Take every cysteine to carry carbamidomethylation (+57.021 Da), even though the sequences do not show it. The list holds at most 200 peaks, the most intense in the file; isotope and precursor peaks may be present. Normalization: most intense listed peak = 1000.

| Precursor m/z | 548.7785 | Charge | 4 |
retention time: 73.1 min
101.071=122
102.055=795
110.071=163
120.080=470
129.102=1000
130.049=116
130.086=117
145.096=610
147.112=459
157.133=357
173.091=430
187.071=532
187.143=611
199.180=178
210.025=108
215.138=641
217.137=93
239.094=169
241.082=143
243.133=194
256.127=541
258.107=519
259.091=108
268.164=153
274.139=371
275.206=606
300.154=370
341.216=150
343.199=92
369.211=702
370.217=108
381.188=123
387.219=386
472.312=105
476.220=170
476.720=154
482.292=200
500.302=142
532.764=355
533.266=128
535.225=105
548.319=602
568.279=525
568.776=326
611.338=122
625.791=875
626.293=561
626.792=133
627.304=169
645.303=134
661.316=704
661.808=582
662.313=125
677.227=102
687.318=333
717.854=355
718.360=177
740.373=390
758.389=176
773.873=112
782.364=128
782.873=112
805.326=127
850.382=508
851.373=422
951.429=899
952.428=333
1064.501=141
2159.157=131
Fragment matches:
147.112: y1+ +K
275.206: y2+ +K
687.318: y5+ +CHD
850.382: y6+ +Y
951.429: y7+ +T
476.220: y7++
1064.501: y8+ +L
532.764: y8++
568.279: y9++ +A
625.791: y10++ +D
661.316: y11++ +A
717.854: y12++ +L
782.364: y13++ +E
173.091: b2+ +TA
274.139: b3+ +T
387.219: b4+ +I
500.302: b5+ +I
758.389: b7+ +EE
129.102: y1-H2O+
130.086: y1-NH3+
256.127: b3-H2O+
369.211: b4-H2O+
482.292: b5-H2O+
611.338: b6-H2O+
740.373: b7-H2O+
145.096: a2+
472.312: a5+
187.071: internal AD
187.143: internal TI-CO
215.138: internal TI
241.082: internal EE-H2O
243.133: internal IE
258.107: internal ADA
259.091: internal EE
300.154: internal LAD
381.188: internal HDK
102.055: immonium E
110.071: immonium H
370.217: b4-H2O+ M+1
476.720: y7++ M+1
533.266: y8++ M+1
568.776: y9++ M+1
626.293: y10++ M+1
626.792: y10++ M+2
718.360: y12++ M+1
952.428: y7+ M+1
Peptide: TATIIEELADALTYCHDKK (0.99)
Formula: C95H154N24O33S
Precursor mass error: +0.8 ppm
Explained intensity: 79%
Bonds covered: 15 of 18
Protein: Aurora kinase C (AURKC, Q9UQB9)
Residues: 143-161
Protein's organism: Homo sapiens

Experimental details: The material is from Homo sapiens. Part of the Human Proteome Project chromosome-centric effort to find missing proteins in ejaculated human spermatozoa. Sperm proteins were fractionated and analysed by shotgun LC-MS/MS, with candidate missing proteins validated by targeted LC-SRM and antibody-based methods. Sample conditions: material: ejaculated spermatozoa. Digestion of the proteins employed trypsin. Dissociation method: HCD.